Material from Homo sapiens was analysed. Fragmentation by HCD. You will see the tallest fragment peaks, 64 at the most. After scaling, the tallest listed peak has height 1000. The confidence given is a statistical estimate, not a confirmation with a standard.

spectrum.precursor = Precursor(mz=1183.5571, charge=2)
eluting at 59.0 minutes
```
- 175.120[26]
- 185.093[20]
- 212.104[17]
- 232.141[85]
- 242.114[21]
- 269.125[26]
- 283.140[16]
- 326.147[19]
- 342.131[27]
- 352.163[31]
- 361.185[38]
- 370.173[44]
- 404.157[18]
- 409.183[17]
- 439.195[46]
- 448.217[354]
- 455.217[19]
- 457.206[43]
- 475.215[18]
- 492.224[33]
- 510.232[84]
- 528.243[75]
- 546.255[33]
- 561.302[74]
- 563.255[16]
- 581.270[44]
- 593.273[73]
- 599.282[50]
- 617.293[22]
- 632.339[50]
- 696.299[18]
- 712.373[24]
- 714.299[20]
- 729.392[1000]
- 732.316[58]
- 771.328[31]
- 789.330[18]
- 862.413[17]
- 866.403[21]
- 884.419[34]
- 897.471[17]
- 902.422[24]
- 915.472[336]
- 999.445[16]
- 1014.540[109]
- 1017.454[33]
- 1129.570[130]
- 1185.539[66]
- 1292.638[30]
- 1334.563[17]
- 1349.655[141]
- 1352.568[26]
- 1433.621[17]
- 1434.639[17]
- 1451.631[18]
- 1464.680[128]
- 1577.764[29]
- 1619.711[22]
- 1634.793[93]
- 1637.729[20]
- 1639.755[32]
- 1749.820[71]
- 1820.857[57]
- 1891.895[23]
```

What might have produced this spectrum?
AGGTTSAADGLDGYDVWPAISEGR (0.99)

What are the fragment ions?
{"y7": 729.392, "y4": 448.217, "y8": 915.472, "y12": 1349.655, "y10": 1129.570, "y13": 1464.680, "y9": 1014.540, "y15": 1634.793, "y2": 232.141, "b7-H2O": 528.243, "y5": 561.302, "y16": 1749.820, "b9": 732.316, "y17": 1820.857, "y6": 632.339, "b8-H2O": 599.282, "b5-H2O": 370.173, "b6-H2O": 457.206, "y3": 361.185, "b11-H2O": 884.419, "b12": 1017.454, "b7": 546.255, "b10-H2O": 771.328, "y11": 1292.638, "y14": 1577.764, "b4-H2O": 269.125, "b15": 1352.568, "y1": 175.120, "y7-NH3": 712.373, "b11": 902.422, "y18": 1891.895, "b17-H2O": 1619.711, "b8": 617.293, "y16-H2O^2": 866.403, "b17": 1637.729, "b16": 1451.631, "b6": 475.215, "b15-H2O": 1334.563, "b16-H2O": 1433.621, "y8-H2O": 897.471, "b12-H2O": 999.445}